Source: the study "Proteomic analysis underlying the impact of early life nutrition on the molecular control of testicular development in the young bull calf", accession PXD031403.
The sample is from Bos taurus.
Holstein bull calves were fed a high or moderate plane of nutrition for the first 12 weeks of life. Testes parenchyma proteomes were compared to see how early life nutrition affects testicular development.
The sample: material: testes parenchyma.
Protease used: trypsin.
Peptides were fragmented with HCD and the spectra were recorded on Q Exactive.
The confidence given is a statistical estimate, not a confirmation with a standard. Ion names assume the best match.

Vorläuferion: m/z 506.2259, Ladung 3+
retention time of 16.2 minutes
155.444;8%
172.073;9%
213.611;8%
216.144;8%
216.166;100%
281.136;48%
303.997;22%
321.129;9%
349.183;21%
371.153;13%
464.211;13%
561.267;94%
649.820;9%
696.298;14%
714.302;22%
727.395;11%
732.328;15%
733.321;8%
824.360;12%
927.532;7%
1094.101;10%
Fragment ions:
  172.073 int GN
  281.136 y5^2
  349.183 y3
  464.211 y4
  561.267 y5
  696.298 b7-H2O
  714.302 b7
  732.328 y7
  824.360 b9-H2O
Best match: QQSPSGEAGNPDSSR (probable, 90%)
Modified residues: none | Bond coverage: 5 of 14 | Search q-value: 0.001 | Precursor neutral mass: 1515.656 Da | Stretches of unproven order: Q1-E7, G9-N10, S13-R15